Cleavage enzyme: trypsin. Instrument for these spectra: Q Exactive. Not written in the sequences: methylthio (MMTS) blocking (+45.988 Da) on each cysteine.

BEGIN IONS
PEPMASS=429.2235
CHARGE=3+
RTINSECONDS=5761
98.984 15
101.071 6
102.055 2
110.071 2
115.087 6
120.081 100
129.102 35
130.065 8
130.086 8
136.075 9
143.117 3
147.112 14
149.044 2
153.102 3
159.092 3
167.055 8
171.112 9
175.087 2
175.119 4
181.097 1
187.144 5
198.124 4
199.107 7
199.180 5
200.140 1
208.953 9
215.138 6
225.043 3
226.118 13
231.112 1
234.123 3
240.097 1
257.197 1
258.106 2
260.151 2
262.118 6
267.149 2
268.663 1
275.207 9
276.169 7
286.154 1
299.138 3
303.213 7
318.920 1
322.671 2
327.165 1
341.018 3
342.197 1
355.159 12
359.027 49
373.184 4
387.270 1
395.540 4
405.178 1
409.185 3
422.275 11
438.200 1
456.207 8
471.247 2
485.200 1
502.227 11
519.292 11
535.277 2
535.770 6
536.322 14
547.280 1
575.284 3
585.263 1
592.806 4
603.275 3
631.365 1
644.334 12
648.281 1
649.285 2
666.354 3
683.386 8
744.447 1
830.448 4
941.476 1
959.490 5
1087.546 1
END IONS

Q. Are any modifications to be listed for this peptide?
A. No, nothing to report.

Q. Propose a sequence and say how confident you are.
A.
- TPQEFFNFKK (confidence 99%)

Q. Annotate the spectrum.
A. 101.071: Q immonium, 102.055: E immonium, 120.081: F immonium, 129.102: y1-H2O, 130.086: y1-NH3, 147.112: y1, 171.112: a2, 181.097: b2-H2O, 198.124: int(PQ-CO), 199.107: b2, 226.118: int(PQ), 234.123: int(FN-CO), 240.097: int(QE-H2O), 257.197: y2-H2O, 258.106: int(QE), 260.151: y4-NH3++, 262.118: int(FN), 268.663: y4++, 275.207: y2, 276.169: int(FK), 327.165: b3, 342.197: y5++, 355.159: int(PQE), 395.540: y9+++, 405.178: int(QEF), 409.185: int(FFN), 422.275: y3, 438.200: b4-H2O, 456.207: b4, 471.247: y7-H2O++, 502.227: int(PQEF), 519.292: y4-NH3, 535.277: y8-H2O++, 535.770: y8-NH3++, 536.322: y4, 575.284: a5, 585.263: b5-H2O, 592.806: y9++, 603.275: b5, 666.354: y5-NH3, 683.386: y5, 830.448: y6, 941.476: y7-H2O, 959.490: y7, 1087.546: y8